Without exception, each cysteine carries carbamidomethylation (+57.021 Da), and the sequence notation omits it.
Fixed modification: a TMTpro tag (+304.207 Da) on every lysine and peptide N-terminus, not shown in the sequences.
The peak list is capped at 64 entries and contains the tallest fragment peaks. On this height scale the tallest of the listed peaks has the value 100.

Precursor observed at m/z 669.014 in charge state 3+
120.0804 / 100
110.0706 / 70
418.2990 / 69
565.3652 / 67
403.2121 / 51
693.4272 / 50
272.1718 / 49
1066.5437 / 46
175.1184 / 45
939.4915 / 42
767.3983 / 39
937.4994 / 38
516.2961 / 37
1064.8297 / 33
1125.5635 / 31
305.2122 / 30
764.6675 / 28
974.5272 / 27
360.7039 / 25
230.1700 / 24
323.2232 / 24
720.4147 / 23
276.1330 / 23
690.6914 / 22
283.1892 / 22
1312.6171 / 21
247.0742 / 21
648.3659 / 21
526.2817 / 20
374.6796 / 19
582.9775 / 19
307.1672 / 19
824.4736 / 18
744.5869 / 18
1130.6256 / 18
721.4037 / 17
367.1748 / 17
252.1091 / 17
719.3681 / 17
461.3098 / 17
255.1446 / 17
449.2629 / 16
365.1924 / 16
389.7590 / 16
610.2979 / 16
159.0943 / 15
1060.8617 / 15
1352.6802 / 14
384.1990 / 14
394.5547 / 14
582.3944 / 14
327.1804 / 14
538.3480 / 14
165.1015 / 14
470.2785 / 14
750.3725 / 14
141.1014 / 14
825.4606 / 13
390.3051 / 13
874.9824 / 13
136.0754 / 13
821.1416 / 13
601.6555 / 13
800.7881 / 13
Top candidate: IFQMDEGLNHIMPR
ID confidence: confident
Elemental formula: C82[13C]7H142N22[15N]2O24S2 | Monoisotopic mass: 2004.0246 Da | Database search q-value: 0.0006 | Neutral mass: 2004.020 Da | Stretches of unproven order: none
Ions assigned: 110.0706 -> imm. H | 120.0804 -> imm. F | 175.1184 -> y(1) | 247.0742 -> int(MD) | 252.1091 -> int(NH) | 255.1446 -> y(2)-NH3 | 272.1718 -> y(2) | 276.1330 -> int(FQ) | 305.2122 -> intact tag | 327.1804 -> y(5)^2 | 365.1924 -> int(LNH) | 384.1990 -> y(6)^2 | 390.3051 -> a(1) | 403.2121 -> y(3) | 418.2990 -> b(1) | 516.2961 -> y(4) | 565.3652 -> b(2) | 693.4272 -> b(3) | 750.3725 -> y(6)-NH3 | 767.3983 -> y(6) | 824.4736 -> b(4) | 937.4994 -> y(8) | 939.4915 -> b(5) | 1066.5437 -> y(9) | 1125.5635 -> b(7) | 1312.6171 -> y(11) | 1352.6802 -> b(9)

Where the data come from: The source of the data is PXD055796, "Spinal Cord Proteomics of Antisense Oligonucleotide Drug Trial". The sample was taken from Homo sapiens. The sample: run type: fraction series; material: spinal cord tissue; extract: high-pH reversed-phase peptide fraction; fraction: 06. Proteins were subjected to digestion with trypsin. Note that the data were acquired on Orbitrap Astral with HCD fragmentation.